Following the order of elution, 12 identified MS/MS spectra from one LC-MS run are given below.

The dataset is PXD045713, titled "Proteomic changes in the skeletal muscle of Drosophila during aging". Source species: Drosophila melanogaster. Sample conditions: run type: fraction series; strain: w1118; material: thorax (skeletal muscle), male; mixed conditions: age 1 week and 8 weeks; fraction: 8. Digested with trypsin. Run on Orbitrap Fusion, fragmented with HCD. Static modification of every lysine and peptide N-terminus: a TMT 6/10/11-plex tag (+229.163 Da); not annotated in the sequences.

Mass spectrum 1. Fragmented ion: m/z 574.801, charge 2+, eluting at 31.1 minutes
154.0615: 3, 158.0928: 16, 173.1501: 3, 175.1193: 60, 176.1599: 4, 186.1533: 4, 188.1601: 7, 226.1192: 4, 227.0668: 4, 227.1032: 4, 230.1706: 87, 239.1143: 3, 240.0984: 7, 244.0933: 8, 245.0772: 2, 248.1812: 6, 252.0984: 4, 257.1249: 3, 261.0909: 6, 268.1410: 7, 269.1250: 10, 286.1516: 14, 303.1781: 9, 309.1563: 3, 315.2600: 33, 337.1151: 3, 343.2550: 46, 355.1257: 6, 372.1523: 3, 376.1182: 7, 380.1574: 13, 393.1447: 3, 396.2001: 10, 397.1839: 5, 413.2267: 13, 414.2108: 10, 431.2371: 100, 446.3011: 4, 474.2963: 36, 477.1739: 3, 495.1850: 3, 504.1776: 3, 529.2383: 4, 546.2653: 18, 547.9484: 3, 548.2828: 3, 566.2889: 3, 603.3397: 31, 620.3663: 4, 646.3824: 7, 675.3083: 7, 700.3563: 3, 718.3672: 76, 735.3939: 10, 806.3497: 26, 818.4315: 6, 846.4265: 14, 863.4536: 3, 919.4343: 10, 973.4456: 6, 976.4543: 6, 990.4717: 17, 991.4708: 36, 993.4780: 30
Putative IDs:
  IMEDQQR (99%)
Elemental formula: C44[13C]4H82N13[15N]O16S
Cleavages seen: 6 of 6
Observed mass: 1147.587 Da
Interpreted peaks: 431.2371 = y(3), 230.1706 = whole tag, 718.3672 = b(4), 175.1193 = y(1), 343.2550 = b(1), 474.2963 = b(2), 315.2600 = a(1), 603.3397 = b(3), 806.3497 = y(6), 546.2653 = y(4), 158.0928 = y(1)-17, 846.4265 = b(5), 286.1516 = y(2)-17, 413.2267 = y(3)-18, 414.2108 = y(3)-17, 303.1781 = y(2), 244.0933 = internal-DQ, 675.3083 = y(5), 376.1182 = internal-MED, 261.0909 = internal-ME, 818.4315 = a(5), 529.2383 = y(4)-17, 227.0668 = internal-ED-18, 446.3011 = a(2), 700.3563 = b(4)-18, 504.1776 = internal-MEDQ, 257.1249 = internal-QQ, 566.2889 = parent-17^2+, 372.1523 = internal-DQQ, 245.0772 = internal-ED

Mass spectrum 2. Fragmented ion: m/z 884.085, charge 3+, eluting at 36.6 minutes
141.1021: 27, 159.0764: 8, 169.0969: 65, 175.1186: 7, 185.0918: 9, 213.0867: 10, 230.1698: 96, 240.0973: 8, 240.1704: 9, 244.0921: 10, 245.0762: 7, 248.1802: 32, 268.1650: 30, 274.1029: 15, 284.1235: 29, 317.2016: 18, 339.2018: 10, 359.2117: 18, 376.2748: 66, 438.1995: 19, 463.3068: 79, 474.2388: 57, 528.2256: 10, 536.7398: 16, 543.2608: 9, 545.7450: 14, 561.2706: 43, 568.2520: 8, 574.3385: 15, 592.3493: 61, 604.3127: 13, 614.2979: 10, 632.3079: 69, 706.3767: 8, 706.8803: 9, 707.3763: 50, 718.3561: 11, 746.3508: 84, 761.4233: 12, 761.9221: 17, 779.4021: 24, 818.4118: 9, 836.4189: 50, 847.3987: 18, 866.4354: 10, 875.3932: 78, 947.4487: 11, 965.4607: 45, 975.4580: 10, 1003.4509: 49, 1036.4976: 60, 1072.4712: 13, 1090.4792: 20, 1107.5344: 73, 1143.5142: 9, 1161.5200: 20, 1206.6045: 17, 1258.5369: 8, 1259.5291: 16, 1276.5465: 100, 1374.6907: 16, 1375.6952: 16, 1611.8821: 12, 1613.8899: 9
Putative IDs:
  EDSANEQSADPAVAAEEDESK (99%)
Elemental formula: C102[13C]8H174N26[15N]2O47
Cleavages seen: 19 of 20
Observed mass: 2649.233 Da
Interpreted peaks: 1276.5465 = b(10), 230.1698 = whole tag, 746.3508 = b(5), 463.3068 = y(2), 875.3932 = b(6), 1107.5344 = y(8), 632.3079 = b(4), 376.2748 = y(1), 169.0969 = internal-PA, 592.3493 = y(3), 1036.4976 = y(7), 474.2388 = b(2), 707.3763 = y(4), 836.4189 = y(5), 1003.4509 = b(7), 965.4607 = y(6), 561.2706 = b(3), 268.1650 = internal-PAV, 284.1235 = internal-ADP, 141.1021 = internal-PA-28, 1090.4792 = b(8), 1161.5200 = b(9), 847.3987 = a(6), 359.2117 = b(1), 1206.6045 = y(9), 1375.6952 = y(11) iso1, 1259.5291 = b(10)-17, 1374.6907 = y(11), 574.3385 = y(3)-18, 274.1029 = internal-DSA, 1072.4712 = b(8)-18, 604.3127 = a(4), 718.3561 = a(5), 947.4487 = y(6)-18, 614.2979 = b(4)-18, 339.2018 = internal-PAVA, 975.4580 = a(7), 213.0867 = internal-DP, 244.0921 = internal-NE, 818.4118 = y(5)-18, 185.0918 = internal-DP-28, 543.2608 = b(3)-18, 1143.5142 = b(9)-18, 1258.5369 = b(10)-18, 159.0764 = internal-SA, 245.0762 = internal-ED

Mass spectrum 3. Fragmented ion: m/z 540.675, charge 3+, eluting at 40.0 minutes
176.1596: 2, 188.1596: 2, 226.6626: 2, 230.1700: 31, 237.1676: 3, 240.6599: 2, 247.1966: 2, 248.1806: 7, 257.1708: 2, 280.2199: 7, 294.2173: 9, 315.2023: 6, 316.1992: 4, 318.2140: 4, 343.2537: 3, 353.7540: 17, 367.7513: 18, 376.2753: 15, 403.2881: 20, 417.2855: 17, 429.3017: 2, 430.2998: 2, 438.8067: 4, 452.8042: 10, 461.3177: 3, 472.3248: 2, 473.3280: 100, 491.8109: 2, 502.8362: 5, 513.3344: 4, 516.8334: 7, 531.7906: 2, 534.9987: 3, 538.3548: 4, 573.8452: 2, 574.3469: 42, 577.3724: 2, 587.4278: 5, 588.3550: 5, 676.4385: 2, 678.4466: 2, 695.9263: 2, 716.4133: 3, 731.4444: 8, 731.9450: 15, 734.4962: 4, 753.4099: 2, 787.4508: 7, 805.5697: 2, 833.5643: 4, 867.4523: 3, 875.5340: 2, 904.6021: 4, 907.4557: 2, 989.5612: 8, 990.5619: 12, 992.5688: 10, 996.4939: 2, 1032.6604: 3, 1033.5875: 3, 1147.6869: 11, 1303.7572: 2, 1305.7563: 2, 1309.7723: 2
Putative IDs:
  KFVAQDPK (99%)
Elemental formula: C67[13C]12H129N14[15N]3O18
Cleavages seen: 7 of 7
Observed mass: 1619.003 Da
Interpreted peaks: 473.3280 = y(2), 574.3469 = b(6)^2+, 230.1700 = whole tag, 367.7513 = b(2)^2+, 417.2855 = b(3)^2+, 376.2753 = y(1), 1147.6869 = b(6), 452.8042 = b(4)^2+, 294.2173 = b(1)^2+, 787.4508 = y(5), 516.8334 = b(5)^2+, 587.4278 = b(1), 588.3550 = y(3), 833.5643 = b(3), 734.4962 = b(2), 904.6021 = b(4), 716.4133 = y(4), 534.9987 = parent-17^3+, 237.1676 = y(2)^2+, 1032.6604 = b(5), 1033.5875 = y(7), 805.5697 = a(3)

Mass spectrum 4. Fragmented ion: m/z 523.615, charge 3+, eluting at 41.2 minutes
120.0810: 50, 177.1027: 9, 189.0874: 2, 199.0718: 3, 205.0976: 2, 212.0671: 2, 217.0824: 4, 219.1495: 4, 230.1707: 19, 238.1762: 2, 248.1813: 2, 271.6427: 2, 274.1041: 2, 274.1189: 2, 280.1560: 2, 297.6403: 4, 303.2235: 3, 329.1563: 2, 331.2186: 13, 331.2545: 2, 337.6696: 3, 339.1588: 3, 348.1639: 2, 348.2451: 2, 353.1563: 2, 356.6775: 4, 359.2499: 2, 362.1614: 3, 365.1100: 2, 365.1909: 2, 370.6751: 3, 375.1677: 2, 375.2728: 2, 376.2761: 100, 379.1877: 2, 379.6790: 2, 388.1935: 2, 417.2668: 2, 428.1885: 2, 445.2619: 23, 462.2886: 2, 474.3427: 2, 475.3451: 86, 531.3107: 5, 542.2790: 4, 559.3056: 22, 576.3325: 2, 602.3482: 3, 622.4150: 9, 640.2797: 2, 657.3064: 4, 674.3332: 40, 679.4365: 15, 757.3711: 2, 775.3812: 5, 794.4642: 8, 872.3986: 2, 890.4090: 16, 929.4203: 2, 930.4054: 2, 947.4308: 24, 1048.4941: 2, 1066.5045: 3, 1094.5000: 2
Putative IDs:
  TNNDTDGFVK (99%)
Elemental formula: C62[13C]8H111N15[15N]2O23
Cleavages seen: 9 of 9
Observed mass: 1567.823 Da
Interpreted peaks: 376.2761 = y(1), 475.3451 = y(2), 120.0810 = immonium F, 674.3332 = b(4), 947.4308 = b(7), 445.2619 = b(2), 559.3056 = b(3), 230.1707 = whole tag, 890.4090 = b(6), 679.4365 = y(4), 331.2186 = b(1), 177.1027 = internal-GF-28, 622.4150 = y(3), 794.4642 = y(5), 531.3107 = a(3), 775.3812 = b(5), 217.0824 = internal-DT, 542.2790 = b(3)-17, 657.3064 = b(4)-17, 1066.5045 = a(8), 199.0718 = internal-DT-18, 303.2235 = a(1), 205.0976 = internal-GF, 417.2668 = a(2), 274.1041 = internal-TDG, 359.2499 = y(1)-17, 929.4203 = b(7)-18, 1094.5000 = b(8), 872.3986 = b(6)-18, 757.3711 = b(5)-18, 930.4054 = b(7)-17, 189.0874 = internal-DT-28, 238.1762 = y(2)^2+

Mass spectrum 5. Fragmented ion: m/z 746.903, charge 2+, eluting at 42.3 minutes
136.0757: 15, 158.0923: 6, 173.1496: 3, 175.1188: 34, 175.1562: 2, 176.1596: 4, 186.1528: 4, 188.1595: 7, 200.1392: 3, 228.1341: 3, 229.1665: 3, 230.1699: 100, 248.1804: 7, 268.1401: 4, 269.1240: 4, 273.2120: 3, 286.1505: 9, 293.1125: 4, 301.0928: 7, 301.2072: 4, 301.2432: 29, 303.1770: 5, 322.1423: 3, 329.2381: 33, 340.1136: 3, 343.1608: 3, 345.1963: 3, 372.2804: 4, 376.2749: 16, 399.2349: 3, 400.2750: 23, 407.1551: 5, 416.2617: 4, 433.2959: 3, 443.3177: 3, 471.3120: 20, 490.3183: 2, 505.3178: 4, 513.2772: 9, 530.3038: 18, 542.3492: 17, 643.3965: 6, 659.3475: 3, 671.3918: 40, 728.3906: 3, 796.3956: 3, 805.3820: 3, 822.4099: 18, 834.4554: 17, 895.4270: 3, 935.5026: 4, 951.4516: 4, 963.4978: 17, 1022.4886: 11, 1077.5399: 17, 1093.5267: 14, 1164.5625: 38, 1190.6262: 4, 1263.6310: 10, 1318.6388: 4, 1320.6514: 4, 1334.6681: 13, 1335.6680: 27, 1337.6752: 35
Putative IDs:
  VAAAEYENLQR (99%)
Elemental formula: C62[13C]4H106N17[15N]O21
Cleavages seen: 10 of 10
Observed mass: 1491.791 Da
Interpreted peaks: 230.1699 = whole tag, 671.3918 = b(5), 1164.5625 = y(10), 175.1188 = y(1), 329.2381 = b(1), 301.2432 = a(1), 400.2750 = b(2), 471.3120 = b(3), 530.3038 = y(4), 822.4099 = y(6), 542.3492 = b(4), 963.4978 = b(7), 1077.5399 = b(8), 834.4554 = b(6), 136.0757 = immonium Y, 1093.5267 = y(9), 1022.4886 = y(8), 513.2772 = y(4)-17, 286.1505 = y(2)-17, 643.3965 = a(5), 158.0923 = y(1)-17, 303.1770 = y(2), 407.1551 = internal-YEN, 951.4516 = y(7), 293.1125 = internal-EY, 1190.6262 = b(9), 416.2617 = y(3), 372.2804 = a(2), 935.5026 = a(7), 443.3177 = a(3), 399.2349 = y(3)-17, 659.3475 = y(5), 228.1341 = internal-NL, 200.1392 = internal-NL-28, 343.1608 = internal-AAAE, 805.3820 = y(6)-17

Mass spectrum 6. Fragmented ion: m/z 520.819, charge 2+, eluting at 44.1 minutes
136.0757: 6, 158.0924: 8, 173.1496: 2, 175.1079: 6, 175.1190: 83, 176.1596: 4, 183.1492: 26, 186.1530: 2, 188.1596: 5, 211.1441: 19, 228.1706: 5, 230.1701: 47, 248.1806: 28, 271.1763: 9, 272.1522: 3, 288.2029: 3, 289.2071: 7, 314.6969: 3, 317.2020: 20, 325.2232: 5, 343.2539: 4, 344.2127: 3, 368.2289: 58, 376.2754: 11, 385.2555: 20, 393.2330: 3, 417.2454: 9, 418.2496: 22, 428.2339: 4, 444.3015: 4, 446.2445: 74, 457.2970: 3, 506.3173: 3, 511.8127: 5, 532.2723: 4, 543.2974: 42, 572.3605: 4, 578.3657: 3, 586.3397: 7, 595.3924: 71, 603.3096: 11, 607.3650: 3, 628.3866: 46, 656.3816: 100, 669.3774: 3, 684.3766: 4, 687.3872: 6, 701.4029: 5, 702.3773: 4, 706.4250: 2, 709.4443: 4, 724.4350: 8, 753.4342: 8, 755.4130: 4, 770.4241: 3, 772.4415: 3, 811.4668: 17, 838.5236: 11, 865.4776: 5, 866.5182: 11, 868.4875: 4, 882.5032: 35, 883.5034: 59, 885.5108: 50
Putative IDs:
  SEPIPIR (99%)
Elemental formula: C44[13C]4H82N11[15N]O13
Cleavages seen: 6 of 6
Observed mass: 1039.623 Da
Interpreted peaks: 656.3816 = b(4), 175.1190 = y(1), 446.2445 = b(2), 595.3924 = y(5), 368.2289 = y(3)-17, 230.1701 = whole tag, 628.3866 = a(4), 543.2974 = b(3), 183.1492 = internal-PI-28, 418.2496 = a(2), 317.2020 = b(1), 385.2555 = y(3), 211.1441 = internal-PI, 866.5182 = b(6), 838.5236 = a(6), 271.1763 = y(2)-17, 753.4342 = b(5), 724.4350 = y(6), 158.0924 = y(1)-17, 289.2071 = a(1), 511.8127 = parent-18^2+, 428.2339 = b(2)-18, 578.3657 = y(5)-17, 288.2029 = y(2), 706.4250 = y(6)-18

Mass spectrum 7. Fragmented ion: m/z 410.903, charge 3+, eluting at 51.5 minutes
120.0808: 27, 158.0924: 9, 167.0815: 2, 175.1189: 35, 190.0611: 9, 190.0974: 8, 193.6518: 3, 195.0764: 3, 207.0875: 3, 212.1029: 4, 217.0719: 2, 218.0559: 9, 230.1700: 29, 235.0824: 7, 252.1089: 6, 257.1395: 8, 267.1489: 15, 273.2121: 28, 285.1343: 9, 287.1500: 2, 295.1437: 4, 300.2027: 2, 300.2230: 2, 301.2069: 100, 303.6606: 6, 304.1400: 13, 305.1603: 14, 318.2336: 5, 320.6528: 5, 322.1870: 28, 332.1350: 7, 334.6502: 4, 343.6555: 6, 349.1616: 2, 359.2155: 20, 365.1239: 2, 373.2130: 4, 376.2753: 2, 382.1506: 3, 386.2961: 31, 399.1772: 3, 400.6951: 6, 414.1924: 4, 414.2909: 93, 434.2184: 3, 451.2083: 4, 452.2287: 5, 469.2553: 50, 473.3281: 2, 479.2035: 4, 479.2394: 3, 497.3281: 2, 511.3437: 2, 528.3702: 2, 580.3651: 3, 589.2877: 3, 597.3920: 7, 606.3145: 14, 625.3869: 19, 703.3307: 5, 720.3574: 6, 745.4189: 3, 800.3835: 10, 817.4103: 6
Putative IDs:
  AIPNHFFR (99%)
Elemental formula: C56[13C]4H88N15[15N]O12
Cleavages seen: 7 of 7
Observed mass: 1229.687 Da
Interpreted peaks: 301.2069 = b(1), 414.2909 = b(2), 469.2553 = y(3), 175.1189 = y(1), 386.2961 = a(2), 230.1700 = whole tag, 273.2121 = a(1), 322.1870 = y(2), 120.0808 = immonium F, 625.3869 = b(4), 305.1603 = y(2)-17, 606.3145 = y(4), 800.3835 = y(6)-17, 285.1343 = internal-HF, 158.0924 = y(1)-17, 257.1395 = internal-HF-28, 597.3920 = a(4), 303.6606 = y(4)^2+, 720.3574 = y(5), 252.1089 = internal-NH, 400.6951 = y(6)-17^2+, 817.4103 = y(6), 703.3307 = y(5)-17, 452.2287 = y(3)-17, 373.2130 = b(5)-17^2+, 212.1029 = internal-PN, 295.1437 = y(4)-17^2+, 745.4189 = b(5)-17, 589.2877 = y(4)-17, 399.1772 = internal-NHF, 511.3437 = b(3), 349.1616 = internal-PNH

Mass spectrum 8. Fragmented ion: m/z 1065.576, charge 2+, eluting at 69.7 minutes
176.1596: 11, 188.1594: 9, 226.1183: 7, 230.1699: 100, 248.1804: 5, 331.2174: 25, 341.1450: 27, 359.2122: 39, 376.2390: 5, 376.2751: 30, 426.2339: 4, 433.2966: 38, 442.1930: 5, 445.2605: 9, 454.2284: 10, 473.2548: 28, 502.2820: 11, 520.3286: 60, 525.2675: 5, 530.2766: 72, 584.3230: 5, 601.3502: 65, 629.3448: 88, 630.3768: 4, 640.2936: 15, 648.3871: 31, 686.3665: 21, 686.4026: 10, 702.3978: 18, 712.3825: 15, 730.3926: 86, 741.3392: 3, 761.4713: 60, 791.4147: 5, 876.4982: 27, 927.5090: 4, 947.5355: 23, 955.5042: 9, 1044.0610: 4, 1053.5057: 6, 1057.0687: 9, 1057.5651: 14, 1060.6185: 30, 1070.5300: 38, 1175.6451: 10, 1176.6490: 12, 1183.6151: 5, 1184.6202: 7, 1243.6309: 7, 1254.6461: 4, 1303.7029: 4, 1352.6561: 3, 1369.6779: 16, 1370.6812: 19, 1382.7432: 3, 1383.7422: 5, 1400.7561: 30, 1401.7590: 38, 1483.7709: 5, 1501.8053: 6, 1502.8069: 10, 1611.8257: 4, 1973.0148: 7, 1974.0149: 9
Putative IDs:
  ENGVTPQDLADLQSGK (99%)
Elemental formula: C85[13C]8H154N22[15N]2O32
Cleavages seen: 15 of 15
Observed mass: 2129.137 Da
Interpreted peaks: 230.1699 = whole tag, 629.3448 = b(4), 730.3926 = b(5), 530.2766 = b(3), 601.3502 = a(4), 520.3286 = y(3), 761.4713 = y(5), 359.2122 = b(1), 1070.5300 = b(8), 433.2966 = y(2), 1401.7590 = y(11) iso1, 648.3871 = y(4), 1400.7561 = y(11), 1060.6185 = y(8), 376.2751 = y(1), 473.2548 = b(2), 876.4982 = y(6), 341.1450 = internal-PQD, 331.2174 = a(1), 947.5355 = y(7), 1370.6812 = b(11) iso1, 702.3978 = a(5), 1369.6779 = b(11), 712.3825 = b(5)-18, 640.2936 = internal-PQDLAD, 1057.5651 = parent-17^2+ iso1, 1176.6490 = y(9) iso1, 502.2820 = a(3), 454.2284 = internal-PQDL, 1502.8069 = y(12) iso1, 1175.6451 = y(9), 445.2605 = a(2), 955.5042 = b(7), 1057.0687 = parent-17^2+, 226.1183 = internal-PQ, 1184.6202 = b(9) iso1, 1053.5057 = b(8)-17, 1501.8053 = y(12), 442.1930 = internal-TPQD, 1383.7422 = y(11)-17, 1183.6151 = b(9), 525.2675 = internal-PQDLA, 1254.6461 = b(10), 426.2339 = internal-VTPQ, 630.3768 = y(4)-18, 927.5090 = a(7), 1303.7029 = y(10), 1382.7432 = y(11)-18, 1352.6561 = b(11)-17

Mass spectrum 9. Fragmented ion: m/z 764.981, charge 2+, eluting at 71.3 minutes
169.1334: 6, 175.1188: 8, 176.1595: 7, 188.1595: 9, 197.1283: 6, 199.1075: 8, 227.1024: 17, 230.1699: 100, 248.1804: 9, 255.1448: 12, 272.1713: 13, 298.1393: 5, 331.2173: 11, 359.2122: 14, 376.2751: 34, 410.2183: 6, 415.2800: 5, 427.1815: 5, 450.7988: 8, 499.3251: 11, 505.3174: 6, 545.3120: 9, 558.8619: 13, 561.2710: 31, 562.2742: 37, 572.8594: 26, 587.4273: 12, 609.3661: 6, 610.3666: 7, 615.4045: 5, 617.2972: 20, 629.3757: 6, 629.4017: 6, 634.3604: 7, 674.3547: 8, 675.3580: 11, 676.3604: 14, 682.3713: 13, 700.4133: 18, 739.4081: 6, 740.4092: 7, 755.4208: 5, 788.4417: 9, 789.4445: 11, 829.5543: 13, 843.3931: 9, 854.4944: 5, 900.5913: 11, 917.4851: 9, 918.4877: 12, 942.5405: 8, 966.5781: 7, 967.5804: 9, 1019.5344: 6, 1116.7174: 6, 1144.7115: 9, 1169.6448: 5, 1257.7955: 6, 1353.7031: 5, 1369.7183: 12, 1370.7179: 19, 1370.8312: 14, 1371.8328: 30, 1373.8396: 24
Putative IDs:
  KIEAPFIPR (99%)
Elemental formula: C67[13C]8H123N15[15N]2O16
Cleavages seen: 7 of 8
Observed mass: 1527.947 Da
Interpreted peaks: 230.1699 = whole tag, 572.8594 = b(6)^2+, 700.4133 = y(6), 829.5543 = b(3), 272.1713 = y(2), 255.1448 = y(2)-17, 587.4273 = b(1), 499.3251 = b(5)^2+, 900.5913 = b(4), 1144.7115 = b(6), 175.1188 = y(1), 942.5405 = y(8), 450.7988 = b(4)^2+, 629.4017 = b(7)^2+, 1257.7955 = b(7), 1116.7174 = a(6), 629.3757 = y(5), 298.1393 = internal-EAP

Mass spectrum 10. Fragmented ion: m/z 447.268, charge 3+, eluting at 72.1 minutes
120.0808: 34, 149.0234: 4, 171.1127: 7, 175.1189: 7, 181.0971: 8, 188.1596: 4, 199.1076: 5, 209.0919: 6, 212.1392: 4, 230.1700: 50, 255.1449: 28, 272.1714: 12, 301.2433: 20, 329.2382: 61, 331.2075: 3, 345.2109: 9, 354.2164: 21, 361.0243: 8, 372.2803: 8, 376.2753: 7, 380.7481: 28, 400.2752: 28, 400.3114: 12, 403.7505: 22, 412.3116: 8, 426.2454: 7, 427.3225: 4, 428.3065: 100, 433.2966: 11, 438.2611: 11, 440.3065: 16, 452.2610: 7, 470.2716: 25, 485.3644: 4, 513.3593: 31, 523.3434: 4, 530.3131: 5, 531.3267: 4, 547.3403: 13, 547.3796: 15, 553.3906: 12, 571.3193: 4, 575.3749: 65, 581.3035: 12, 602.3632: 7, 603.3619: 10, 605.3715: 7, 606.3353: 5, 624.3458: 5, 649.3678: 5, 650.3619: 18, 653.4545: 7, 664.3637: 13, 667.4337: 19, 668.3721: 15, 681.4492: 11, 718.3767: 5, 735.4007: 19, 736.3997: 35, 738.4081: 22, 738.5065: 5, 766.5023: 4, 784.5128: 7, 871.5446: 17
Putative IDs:
  VVFPPTPTPR (99%)
Elemental formula: C61[13C]4H103N14[15N]O15
Cleavages seen: 8 of 9
Observed mass: 1338.782 Da
Interpreted peaks: 428.3065 = b(2), 575.3749 = b(3), 329.2382 = b(1), 230.1700 = whole tag, 120.0808 = immonium F, 255.1449 = y(2)-17, 470.2716 = y(4), 301.2433 = a(1), 650.3619 = y(6)-18, 547.3796 = a(3), 668.3721 = y(6), 400.3114 = a(2), 272.1714 = y(2), 181.0971 = internal-PT-18, 452.2610 = y(4)-18, 175.1189 = y(1), 171.1127 = internal-PT-28, 199.1076 = internal-PT, 571.3193 = y(5)

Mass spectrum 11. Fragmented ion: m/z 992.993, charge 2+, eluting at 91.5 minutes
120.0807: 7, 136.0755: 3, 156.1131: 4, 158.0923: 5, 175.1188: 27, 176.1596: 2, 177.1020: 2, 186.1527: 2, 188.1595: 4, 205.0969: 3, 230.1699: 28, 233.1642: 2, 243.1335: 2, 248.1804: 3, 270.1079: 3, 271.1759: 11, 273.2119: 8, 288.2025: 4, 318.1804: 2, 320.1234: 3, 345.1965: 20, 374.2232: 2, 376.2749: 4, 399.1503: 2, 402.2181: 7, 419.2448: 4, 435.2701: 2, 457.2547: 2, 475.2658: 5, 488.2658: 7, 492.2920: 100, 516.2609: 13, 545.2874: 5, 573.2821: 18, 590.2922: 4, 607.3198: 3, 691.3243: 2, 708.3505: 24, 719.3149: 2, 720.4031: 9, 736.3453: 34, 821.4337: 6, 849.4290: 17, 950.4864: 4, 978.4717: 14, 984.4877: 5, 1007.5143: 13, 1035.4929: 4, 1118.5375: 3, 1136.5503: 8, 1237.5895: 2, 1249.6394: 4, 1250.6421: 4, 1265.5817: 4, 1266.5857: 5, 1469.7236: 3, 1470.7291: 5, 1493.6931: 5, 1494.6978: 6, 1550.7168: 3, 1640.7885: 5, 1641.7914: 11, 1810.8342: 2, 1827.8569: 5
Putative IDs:
  DGNGYIEGTELDGFLR (99%)
Elemental formula: C84[13C]4H134N21[15N]O30
Cleavages seen: 15 of 15
Observed mass: 1983.971 Da
Interpreted peaks: 492.2920 = y(4), 736.3453 = b(5), 230.1699 = whole tag, 175.1188 = y(1), 708.3505 = a(5), 345.1965 = b(1), 573.2821 = b(4), 849.4290 = b(6), 978.4717 = b(7), 1007.5143 = y(9), 516.2609 = b(3), 271.1759 = y(2)-17, 720.4031 = y(6), 1136.5503 = b(9), 488.2658 = a(3), 120.0807 = immonium F, 402.2181 = b(2), 1494.6978 = b(12) iso1, 821.4337 = a(6), 1640.7885 = y(15), 158.0923 = y(1)-17, 545.2874 = a(4), 1266.5857 = b(10) iso1, 1493.6931 = b(12), 475.2658 = y(4)-17, 1470.7291 = y(13) iso1, 984.4877 = parent-17^2+, 1265.5817 = b(10), 1250.6421 = y(11) iso1, 1035.4929 = b(8), 1249.6394 = y(11), 590.2922 = y(5)-17, 288.2025 = y(2), 950.4864 = y(8), 607.3198 = y(5), 1469.7236 = y(13), 136.0755 = immonium Y, 205.0969 = internal-GF, 320.1234 = internal-DGF, 1550.7168 = b(13), 1118.5375 = b(9)-18, 719.3149 = b(5)-17, 177.1020 = internal-GF-28, 435.2701 = y(3), 243.1335 = internal-IE, 1237.5895 = a(10), 374.2232 = a(2), 318.1804 = internal-GFL

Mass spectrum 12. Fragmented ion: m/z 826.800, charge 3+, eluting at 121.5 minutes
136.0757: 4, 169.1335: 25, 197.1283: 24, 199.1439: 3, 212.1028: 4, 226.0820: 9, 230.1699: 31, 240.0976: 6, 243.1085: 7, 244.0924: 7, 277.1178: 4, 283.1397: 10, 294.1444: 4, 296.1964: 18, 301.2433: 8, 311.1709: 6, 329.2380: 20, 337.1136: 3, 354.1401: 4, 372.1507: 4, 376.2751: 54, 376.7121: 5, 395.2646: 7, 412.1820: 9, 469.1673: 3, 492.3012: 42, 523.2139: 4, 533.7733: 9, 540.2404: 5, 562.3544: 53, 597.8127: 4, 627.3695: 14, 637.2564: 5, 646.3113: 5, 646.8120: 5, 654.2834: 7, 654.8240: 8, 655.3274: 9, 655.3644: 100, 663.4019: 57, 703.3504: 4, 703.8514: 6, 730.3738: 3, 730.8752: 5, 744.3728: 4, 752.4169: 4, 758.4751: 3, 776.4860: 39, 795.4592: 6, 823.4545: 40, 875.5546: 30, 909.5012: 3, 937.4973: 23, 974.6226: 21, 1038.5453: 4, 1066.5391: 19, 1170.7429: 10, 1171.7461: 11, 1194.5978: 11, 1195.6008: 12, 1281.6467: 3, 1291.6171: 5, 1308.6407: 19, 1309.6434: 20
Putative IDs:
  VYYPANEQNPVVVLTWK (99%)
Elemental formula: C112[13C]8H182N24[15N]2O30
Cleavages seen: 15 of 16
Observed mass: 2477.378 Da
Interpreted peaks: 655.3644 = b(3), 663.4019 = y(3), 376.2751 = y(1), 562.3544 = y(2), 492.3012 = b(2), 823.4545 = b(5), 776.4860 = y(4), 230.1699 = whole tag, 875.5546 = y(5), 169.1335 = internal-PV-28, 197.1283 = internal-PV, 937.4973 = b(6), 974.6226 = y(6), 1309.6434 = b(9) iso1, 329.2380 = b(1), 1308.6407 = b(9), 1066.5391 = b(7), 296.1964 = internal-PVV, 627.3695 = a(3), 1195.6008 = b(8) iso1, 1194.5978 = b(8), 1171.7461 = y(8) iso1, 283.1397 = internal-PAN, 1170.7429 = y(8), 226.0820 = internal-NE-18, 412.1820 = internal-PANE, 301.2433 = a(1), 244.0924 = internal-NE, 654.2834 = internal-PANEQN, 395.2646 = internal-PVVV, 243.1085 = internal-QN, 311.1709 = internal-NPV, 795.4592 = a(5), 540.2404 = internal-PANEQ, 1291.6171 = b(9)-17, 372.1507 = internal-NEQ, 1038.5453 = a(7), 136.0757 = immonium Y, 752.4169 = b(4), 212.1028 = internal-NP, 354.1401 = internal-NEQ-18, 909.5012 = a(6), 758.4751 = y(4)-18, 199.1439 = internal-VV